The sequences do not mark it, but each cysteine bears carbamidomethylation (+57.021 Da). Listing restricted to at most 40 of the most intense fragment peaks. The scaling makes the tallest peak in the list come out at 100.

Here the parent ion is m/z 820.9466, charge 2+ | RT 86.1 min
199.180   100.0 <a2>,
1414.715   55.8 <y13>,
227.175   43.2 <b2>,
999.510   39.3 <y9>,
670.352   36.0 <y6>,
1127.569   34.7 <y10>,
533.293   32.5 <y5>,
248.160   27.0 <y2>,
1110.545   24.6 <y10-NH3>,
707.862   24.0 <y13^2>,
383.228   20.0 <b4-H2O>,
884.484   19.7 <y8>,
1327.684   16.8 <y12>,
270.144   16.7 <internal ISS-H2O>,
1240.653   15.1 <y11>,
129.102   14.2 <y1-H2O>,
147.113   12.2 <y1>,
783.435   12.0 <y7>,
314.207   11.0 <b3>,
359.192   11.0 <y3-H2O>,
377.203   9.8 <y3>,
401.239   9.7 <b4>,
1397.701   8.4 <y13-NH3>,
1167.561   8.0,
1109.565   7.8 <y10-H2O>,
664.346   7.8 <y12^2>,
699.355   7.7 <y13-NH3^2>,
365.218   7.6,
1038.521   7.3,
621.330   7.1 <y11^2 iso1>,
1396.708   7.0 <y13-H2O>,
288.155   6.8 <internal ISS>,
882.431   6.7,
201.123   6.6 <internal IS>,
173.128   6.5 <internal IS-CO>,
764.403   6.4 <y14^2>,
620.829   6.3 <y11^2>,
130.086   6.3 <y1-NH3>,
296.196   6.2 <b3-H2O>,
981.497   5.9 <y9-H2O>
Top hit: LISSLQDTLHGVETK
Match probability: 0.99
Modifications: none
Theoretical neutral mass: 1639.8781 Da
Precursor error: +0.3 ppm
Matched intensity: 96%
Backbone bonds with an ion: 13 of 14
From protein: Cleavage and polyadenylation specificity factor subunit 6 (LOC113500207, A0A7E5W943)
Position in protein: 579-593
Organism: Trichoplusia ni
Termini: one end was not made by the enzyme
Residues whose order the peaks leave open: G11-V12

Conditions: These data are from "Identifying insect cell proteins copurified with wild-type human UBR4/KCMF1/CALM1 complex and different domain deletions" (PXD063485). Sample origin: Trichoplusia ni. Conditions of this sample: strain: High Five cells; material: purified recombinant human UBR4/KCMF1/CALM1 complex with copurified insect proteins; extract: HisTrap affinity and size-exclusion purification. Digestion of the proteins employed trypsin. The instrument was Orbitrap Exploris 480, and the fragmentation method was HCD.